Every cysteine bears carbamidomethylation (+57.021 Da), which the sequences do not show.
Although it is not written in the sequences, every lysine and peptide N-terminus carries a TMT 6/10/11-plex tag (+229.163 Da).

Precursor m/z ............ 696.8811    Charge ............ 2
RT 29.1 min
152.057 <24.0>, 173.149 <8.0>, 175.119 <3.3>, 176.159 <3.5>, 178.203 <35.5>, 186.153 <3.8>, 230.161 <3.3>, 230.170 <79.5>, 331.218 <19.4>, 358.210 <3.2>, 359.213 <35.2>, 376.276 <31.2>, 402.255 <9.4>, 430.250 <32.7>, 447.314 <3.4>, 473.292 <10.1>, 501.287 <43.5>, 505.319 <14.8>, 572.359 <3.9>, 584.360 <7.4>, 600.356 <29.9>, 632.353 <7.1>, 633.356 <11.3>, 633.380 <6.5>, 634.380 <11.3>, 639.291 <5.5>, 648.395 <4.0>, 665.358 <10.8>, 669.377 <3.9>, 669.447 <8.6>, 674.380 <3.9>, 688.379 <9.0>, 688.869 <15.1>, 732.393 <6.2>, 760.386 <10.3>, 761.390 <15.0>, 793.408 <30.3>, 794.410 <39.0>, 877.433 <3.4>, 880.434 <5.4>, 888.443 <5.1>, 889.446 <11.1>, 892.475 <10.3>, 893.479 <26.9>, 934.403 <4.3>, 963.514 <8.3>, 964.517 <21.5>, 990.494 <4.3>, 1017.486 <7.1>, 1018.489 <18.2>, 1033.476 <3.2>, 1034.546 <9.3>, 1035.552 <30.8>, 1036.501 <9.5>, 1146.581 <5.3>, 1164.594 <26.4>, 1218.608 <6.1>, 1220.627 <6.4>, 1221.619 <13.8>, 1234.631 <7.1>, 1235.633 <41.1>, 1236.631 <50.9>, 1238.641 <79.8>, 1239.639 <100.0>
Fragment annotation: {"y1+ +K": 376.28, "y2+ +E": 505.32, "y3+ +Q": 633.38, "y4+ +C": 793.41, "y5+ +V": 892.48, "y6+ +A": 963.51, "y7+ +A": 1034.55, "b1+ +E": 359.21, "b2+ +A": 430.25, "b3+ +A": 501.29, "b4+ +V": 600.36, "b5+ +C": 760.39, "b6+ +Q": 888.44, "b7+ +E": 1017.49, "a1+": 331.22, "a2+": 402.26, "a3+": 473.29, "a4+": 572.36, "a5+": 732.39, "whole tag": 230.17}
Match: EAAVCQEK (0.99)
Modifications: only the fixed ones | Formula: C53[13C]8H103N13[15N]2O19S | Precursor mass error: -0.6 ppm | Species: Mus musculus | Measured neutral mass: 1391.748 Da | Stretches of unproven order: none

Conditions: Organism of origin: Mus musculus. The sample: run type: fraction series; material: liver; genotype: Hlcs floxed; time: 24 h fasted; tmt mix: eGFP-injected control and iCre-injected Hlcs liver knockout; fraction: 19. The digest was prepared with trypsin. Instrument and fragmentation method: Orbitrap Fusion Lumos, HCD.